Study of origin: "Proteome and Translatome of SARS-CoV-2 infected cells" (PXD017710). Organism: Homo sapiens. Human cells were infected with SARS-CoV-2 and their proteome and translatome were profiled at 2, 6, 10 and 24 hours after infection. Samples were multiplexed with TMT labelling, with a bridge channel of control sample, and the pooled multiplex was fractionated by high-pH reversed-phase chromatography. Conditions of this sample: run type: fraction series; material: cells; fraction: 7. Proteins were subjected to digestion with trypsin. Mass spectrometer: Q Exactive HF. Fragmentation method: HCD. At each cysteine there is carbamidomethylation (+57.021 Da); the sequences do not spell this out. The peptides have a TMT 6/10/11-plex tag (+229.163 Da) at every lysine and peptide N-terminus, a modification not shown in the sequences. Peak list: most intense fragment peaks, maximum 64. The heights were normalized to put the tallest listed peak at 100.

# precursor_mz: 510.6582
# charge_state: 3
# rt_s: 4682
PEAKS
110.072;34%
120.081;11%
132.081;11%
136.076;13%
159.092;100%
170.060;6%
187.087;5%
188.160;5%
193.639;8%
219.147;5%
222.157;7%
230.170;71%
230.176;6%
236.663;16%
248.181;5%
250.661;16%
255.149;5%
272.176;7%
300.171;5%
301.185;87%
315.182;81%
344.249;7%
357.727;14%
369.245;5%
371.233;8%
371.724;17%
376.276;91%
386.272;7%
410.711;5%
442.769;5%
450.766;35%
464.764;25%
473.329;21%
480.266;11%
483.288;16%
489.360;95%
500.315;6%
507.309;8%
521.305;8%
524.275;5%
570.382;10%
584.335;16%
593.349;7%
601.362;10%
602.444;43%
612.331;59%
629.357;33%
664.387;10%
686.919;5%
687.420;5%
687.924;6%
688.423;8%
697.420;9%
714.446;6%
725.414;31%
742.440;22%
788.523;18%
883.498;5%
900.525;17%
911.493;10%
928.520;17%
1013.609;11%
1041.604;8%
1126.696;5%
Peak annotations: imm(W) (159.092); b1++ (193.639); tag ion (230.170); b2++ (250.661); int(IW-CO) (272.176); int(IW) (300.171); b3++ (315.182); b4++ (371.724); y1 (376.276); b1 (386.272); b5++ (464.764); b2-NH3 (483.288); y2 (489.360); b2 (500.315); b6++ (521.305); a3 (601.362); y3 (602.444); b3-NH3 (612.331); b3 (629.357); a4 (714.446); b4-NH3 (725.414); b4 (742.440); y4 (788.523); a5 (900.525); b5-NH3 (911.493); b5 (928.520); a6 (1013.609); b6 (1041.604)
Candidates:
* RNEIWLLK [high]
Modified residues: only the fixed ones
Chemical formula: C66[13C]8H122N16[15N]2O16
Theoretical neutral mass: 1528.9495 Da
Intensity explained: 66%
Cleavages seen: 7 of 7
Source protein: Heme-binding protein 1 (HEBP1, Q9NRV9)
Position in protein: 181-188
Species: Homo sapiens
Measured neutral mass: 1528.953 Da
Residues the ladder does not order: none